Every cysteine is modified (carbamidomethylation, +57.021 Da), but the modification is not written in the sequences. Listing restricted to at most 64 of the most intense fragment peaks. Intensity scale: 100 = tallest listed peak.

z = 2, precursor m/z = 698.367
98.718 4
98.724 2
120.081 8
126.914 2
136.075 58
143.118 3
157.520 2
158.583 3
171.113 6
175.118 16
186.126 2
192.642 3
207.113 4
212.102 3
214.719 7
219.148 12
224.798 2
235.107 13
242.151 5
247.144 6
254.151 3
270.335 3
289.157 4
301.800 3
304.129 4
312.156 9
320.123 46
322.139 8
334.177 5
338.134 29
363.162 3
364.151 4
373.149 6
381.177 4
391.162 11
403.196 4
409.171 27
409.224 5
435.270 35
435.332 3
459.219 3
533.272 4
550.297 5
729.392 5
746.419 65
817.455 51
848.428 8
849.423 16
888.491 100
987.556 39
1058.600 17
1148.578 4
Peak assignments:
175.118: y1 +R
435.270: y3 +FL
550.297: y4 +D
746.419: y6 +PV
817.455: y7 +A
888.491: y8 +A
987.556: y9 +V
1058.600: y10 +A
338.134: b3 +SSY
409.171: b4 +A
533.272: y4-NH3
729.392: y6-NH3
320.123: b3-H2O
391.162: b4-H2O
381.177: a4
143.118: int AV-CO
171.113: int AV
207.113: int YA-CO
235.107: int YA
242.151: int AVA
304.129: int SYA-H2O
312.156: int PVD
322.139: int SYA
334.177: int YAV
459.219: int PVDF
120.081: imm F
136.075: imm Y
Interpretation: SSYAVAAPVDFLR (near certain)
Elemental formula: C64H98N16O19 | Calculated mass: 1394.7194 Da | Share of listed intensity explained: 83% | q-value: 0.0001 | Taxon: Mus musculus

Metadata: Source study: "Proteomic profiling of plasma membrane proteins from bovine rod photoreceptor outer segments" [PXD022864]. The study covers Bos taurus and Mus musculus. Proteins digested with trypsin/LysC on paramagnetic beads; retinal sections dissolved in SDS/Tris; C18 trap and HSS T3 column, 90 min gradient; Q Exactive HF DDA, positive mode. Sample conditions: material: retina serial section; section number: 6. enzyme=trypsin. For these measurements the instrument was Q Exactive HF and fragmentation was done by HCD.